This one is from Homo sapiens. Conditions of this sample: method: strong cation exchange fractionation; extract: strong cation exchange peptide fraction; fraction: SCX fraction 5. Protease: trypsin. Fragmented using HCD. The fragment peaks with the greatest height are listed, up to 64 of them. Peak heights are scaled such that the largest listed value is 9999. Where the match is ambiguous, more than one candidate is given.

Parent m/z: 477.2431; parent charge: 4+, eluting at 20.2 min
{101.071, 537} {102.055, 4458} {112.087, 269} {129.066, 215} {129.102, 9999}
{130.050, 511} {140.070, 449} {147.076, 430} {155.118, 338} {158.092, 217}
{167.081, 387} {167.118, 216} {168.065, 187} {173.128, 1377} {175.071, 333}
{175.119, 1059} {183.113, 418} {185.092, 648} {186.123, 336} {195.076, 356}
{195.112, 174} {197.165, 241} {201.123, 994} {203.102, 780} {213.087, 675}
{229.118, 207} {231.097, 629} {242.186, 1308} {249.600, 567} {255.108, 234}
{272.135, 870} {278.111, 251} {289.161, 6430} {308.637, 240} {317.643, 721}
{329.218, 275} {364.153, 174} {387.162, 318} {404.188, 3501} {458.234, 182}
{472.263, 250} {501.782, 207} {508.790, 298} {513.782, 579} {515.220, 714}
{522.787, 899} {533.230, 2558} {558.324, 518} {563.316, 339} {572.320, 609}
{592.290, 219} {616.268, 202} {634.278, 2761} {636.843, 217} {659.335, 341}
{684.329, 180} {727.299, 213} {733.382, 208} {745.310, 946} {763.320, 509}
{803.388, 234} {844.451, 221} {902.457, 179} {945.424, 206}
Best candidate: IKSSQDGKVTVETEDNR (prob. 98%)
Modified residues: none | Monoisotopic mass: 1904.9439 Da | Mass error: -0.3 ppm | Intensity explained: 68% | Source protein: Myosin-3 (MYH3, P11055) | Residues: 52-68 | Taxon: Homo sapiens | Neutral mass: 1904.943 Da | Order not shown by the fragments: I1-K2, S4-D6, G7-K8
Assignments: 175.119 y1 | 289.161 y2 | 404.188 y3 | 533.230 y4 | 634.278 y5 | 317.643 y5^2+ | 763.320 y6 | 242.186 b2 | 329.218 b3 | 659.335 b6 | 844.451 b8 | 472.263 b9^2+ | 522.787 b10^2+ | 572.320 b11^2+ | 636.843 b12^2+ | 158.092 y1-NH3 | 272.135 y2-NH3 | 387.162 y3-NH3 | 515.220 y4-H2O | 616.268 y5-H2O | 308.637 y5-H2O^2+ | 745.310 y6-H2O | 945.424 y8-H2O | 513.782 b10-H2O^2+ | 563.316 b11-H2O^2+ | 147.076 internal SS-CO | 173.128 internal VT-CO | 175.071 internal SS | 183.113 internal VT-H2O | 186.123 internal GK | 201.123 internal VT | 203.102 internal ET-CO | 213.087 internal ET-H2O | 229.118 internal VE | 231.097 internal ET | 101.071 Imm-Q | 102.055 Imm-E | 112.087 Imm-R-NH3